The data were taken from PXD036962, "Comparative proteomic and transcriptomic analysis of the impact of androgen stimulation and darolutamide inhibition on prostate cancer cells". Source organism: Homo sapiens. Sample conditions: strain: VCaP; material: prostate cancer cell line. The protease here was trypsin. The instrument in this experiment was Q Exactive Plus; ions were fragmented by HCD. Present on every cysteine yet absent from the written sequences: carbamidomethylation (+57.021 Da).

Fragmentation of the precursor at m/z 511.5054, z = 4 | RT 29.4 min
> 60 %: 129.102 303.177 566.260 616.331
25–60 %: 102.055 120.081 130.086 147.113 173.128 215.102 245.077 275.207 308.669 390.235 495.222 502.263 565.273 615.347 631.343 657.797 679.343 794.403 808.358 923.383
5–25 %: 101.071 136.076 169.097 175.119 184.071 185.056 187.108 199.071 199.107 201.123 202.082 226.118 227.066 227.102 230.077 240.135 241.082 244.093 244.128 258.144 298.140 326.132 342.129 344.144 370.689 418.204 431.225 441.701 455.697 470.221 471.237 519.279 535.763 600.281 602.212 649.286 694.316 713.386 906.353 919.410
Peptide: KETKPEPMEEDLPEN(+0.98)KK (very likely, 95%)
Modifications: deamidation on N15
Backbone bonds with an ion: 11 of 16
Source protein: Stress-induced-phosphoprotein 1 (STIP1, P31948)
Protein positions: 207-223
Protein's organism: Homo sapiens
Measured neutral mass: 2041.992 Da
What each peak is: imm. E (102.055), y1-H2O (129.102), y1-NH3 (130.086), y1 (147.113), y3-NH3++ (187.108), b2-H2O (240.135), b2 (258.144), y2 (275.207), y5++ (308.669), internal-PEN(+0.98) (342.129), y3 (390.235), internal-PEN(+0.98)K (470.221), b8++ (471.237), y4 (519.279), b9++ (535.763), b10++ (600.281), internal-PMEED (602.212), y5 (616.331), b11-NH3++ (649.286), b11++ (657.797), b6 (713.386)